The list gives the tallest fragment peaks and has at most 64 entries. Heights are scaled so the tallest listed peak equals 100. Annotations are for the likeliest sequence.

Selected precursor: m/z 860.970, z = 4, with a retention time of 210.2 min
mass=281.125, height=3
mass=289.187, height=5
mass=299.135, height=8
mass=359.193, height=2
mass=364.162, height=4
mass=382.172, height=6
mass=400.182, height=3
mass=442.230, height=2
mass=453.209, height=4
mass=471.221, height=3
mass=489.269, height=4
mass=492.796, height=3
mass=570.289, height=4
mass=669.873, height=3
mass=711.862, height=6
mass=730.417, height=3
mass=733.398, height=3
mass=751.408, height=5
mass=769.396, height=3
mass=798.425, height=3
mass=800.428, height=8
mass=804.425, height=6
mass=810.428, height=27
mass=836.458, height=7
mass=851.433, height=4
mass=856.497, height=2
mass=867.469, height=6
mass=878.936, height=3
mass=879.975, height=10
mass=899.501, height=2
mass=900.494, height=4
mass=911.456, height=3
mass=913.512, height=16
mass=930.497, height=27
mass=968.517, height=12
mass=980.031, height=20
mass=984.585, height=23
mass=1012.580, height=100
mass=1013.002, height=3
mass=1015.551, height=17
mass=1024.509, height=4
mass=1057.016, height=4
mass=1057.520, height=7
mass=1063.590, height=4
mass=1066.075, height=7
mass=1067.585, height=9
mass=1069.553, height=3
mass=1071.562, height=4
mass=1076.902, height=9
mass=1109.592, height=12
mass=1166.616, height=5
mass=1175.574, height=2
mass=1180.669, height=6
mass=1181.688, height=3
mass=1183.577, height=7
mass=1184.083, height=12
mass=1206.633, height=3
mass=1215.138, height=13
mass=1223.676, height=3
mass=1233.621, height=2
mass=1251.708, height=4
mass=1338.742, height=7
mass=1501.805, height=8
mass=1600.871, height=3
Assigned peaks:
1012.580: b10
810.428: y24+++
930.497: y18++
984.585: a10
980.031: y19++
1015.551: y20++
913.512: b9
1215.138: y24++
968.517: y9
1109.592: y22++
879.975: y17++
1067.585: y10
1076.902: y32+++
1501.805: y14
299.135: int. PNS
1338.742: y13
1066.075: y21++
836.458: y16++
1180.669: y11
867.469: y8
751.408: y14++
289.187: y3
1166.616: y23++
570.289: int. PNSTAV
1251.708: y12
489.269: y5
471.221: int. PNSTA
1223.676: b12
400.182: int. PNST
281.125: int. PNS-H2O
1600.871: y15
669.873: y13++
730.417: y7
442.230: int. QIAE
856.497: b8
359.193: int. STAV
Best hit: IVTSLRDAGVPNSTAVTSAVYSALVTHQIAEAAK - 0.90
Calculated mass: 3439.8311 Da
Intensity explained: 77%
Cleavages seen: 23 of 33
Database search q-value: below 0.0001
Observed mass: 3439.851 Da
Order not fixed by the main ion series: I1-V2, T3-A8, Q28-I29, A30-E31, A32-K34

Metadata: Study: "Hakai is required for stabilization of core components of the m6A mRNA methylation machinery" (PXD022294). Sample origin: Drosophila melanogaster. Conditions of this sample: strain: S2R+; material: cells; genotype: control knockdown (lacZ dsRNA). Enzyme used for proteolysis: trypsin. Instrument = Q Exactive Plus; fragmentation = HCD.